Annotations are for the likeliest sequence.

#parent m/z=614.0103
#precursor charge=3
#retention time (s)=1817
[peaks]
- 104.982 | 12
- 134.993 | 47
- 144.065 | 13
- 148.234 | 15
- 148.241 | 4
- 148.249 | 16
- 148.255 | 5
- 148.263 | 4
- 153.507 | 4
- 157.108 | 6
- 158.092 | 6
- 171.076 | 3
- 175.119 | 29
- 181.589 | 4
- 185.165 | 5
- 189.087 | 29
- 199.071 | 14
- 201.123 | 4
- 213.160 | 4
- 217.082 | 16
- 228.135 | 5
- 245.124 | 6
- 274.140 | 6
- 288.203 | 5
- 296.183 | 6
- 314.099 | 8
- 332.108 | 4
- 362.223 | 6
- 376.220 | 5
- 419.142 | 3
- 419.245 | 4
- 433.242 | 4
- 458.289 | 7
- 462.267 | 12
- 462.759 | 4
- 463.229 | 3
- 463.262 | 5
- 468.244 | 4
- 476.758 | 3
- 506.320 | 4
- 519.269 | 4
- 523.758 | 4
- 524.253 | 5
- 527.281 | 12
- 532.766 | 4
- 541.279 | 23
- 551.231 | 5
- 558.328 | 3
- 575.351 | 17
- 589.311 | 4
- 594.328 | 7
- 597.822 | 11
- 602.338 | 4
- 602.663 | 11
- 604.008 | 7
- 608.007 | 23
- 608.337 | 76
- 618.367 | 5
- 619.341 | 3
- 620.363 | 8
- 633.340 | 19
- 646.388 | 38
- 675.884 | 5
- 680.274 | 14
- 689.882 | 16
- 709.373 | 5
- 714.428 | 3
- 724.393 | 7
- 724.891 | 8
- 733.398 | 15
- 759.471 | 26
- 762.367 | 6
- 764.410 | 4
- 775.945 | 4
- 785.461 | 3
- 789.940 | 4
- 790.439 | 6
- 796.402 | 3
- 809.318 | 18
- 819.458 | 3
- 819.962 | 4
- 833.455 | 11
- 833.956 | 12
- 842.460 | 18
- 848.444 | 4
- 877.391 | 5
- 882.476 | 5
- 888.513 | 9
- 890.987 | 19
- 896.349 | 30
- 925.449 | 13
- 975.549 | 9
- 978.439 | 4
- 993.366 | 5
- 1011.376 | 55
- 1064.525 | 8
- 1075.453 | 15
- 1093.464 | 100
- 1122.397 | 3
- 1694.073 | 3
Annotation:
157.108	b2++
158.092	y1-NH3
175.119	y1
189.087	internal SE-CO
199.071	internal SE-H2O
201.123	internal LS
217.082	internal SE
228.135	internal LN
245.124	y2-NH3
296.183	b2-NH3
376.220	b6++
433.242	b7++
462.267	y4
468.244	b8-NH3++
476.758	b8++
506.320	b4-NH3
532.766	b9-NH3++
541.279	b9++
558.328	y5-NH3
575.351	y5
589.311	b10-NH3++
597.822	b10++
608.007	p-H2O+++
608.337	p-NH3+++
620.363	b5-NH3
633.340	b11++
646.388	y6
689.882	b12++
724.393	b13-H2O++
724.891	b13-NH3++
733.398	b13++
759.471	y7
764.410	y14++
789.940	b14++
790.439	b14++ M+1
833.455	b15++
833.956	b15++ M+1
842.460	y15++
848.444	b7-NH3
888.513	y8
975.549	y9
1064.525	b9-NH3
Candidate: RRPLNNNSEIALSLSR [0.99]
Formula: C76H134N28O25 | Calculated monoisotopic mass: 1839.0075 Da | Error: +0.9 ppm | Explained intensity: 48% | Bond coverage: 12 of 15 | Protein: Serine/threonine-protein kinase Chk2 (CHEK2, O96017) | Position in protein: 180-195 | Taxon: Homo sapiens

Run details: Digestion enzyme: trypsin. Mass spectrometer: Orbitrap Eclipse.